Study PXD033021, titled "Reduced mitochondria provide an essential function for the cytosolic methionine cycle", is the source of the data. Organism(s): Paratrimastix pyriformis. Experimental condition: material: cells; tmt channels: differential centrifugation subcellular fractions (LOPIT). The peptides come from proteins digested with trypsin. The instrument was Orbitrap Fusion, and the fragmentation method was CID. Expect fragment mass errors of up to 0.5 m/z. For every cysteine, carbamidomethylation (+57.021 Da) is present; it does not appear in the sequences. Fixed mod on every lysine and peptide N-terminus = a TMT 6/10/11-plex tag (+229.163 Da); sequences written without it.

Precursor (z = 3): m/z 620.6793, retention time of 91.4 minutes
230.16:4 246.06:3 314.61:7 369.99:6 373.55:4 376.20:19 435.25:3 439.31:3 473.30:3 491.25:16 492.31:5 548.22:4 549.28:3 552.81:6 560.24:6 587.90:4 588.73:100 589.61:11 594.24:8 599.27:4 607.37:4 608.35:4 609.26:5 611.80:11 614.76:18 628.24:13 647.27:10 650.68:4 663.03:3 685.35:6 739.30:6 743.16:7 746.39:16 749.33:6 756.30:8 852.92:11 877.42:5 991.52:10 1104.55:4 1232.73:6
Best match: FGNVVMNIQHDK - confident, 99%
Modified residues: only the fixed ones
Molecular formula: C77[13C]8H136N20[15N]2O22S
Mass error: +1.7 ppm
Matched intensity: 45%
Cleavages seen: 9 of 11
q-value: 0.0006
Protein: Pyruvate, phosphate dikinase (PPDK, A0SNX6)
Taxon: Paratrimastix pyriformis
Peptide ends: one end was not made by the enzyme
Matched peaks: {"246.06": "y2 2+", "314.61": "y3 2+", "376.20": "y1", "435.25": "y5 2+", "439.31": "b6 2+", "473.30": "y2-H2O", "491.25": "y2", "548.22": "b3", "552.81": "b8 2+", "607.37": "y8 2+", "614.76": "precursor-H2O 3+", "628.24": "y3", "647.27": "b4", "685.35": "b10 2+", "739.30": "y4-NH3", "746.39": "b5", "756.30": "y4", "877.42": "b6", "991.52": "b7", "1104.55": "b8", "1232.73": "b9"}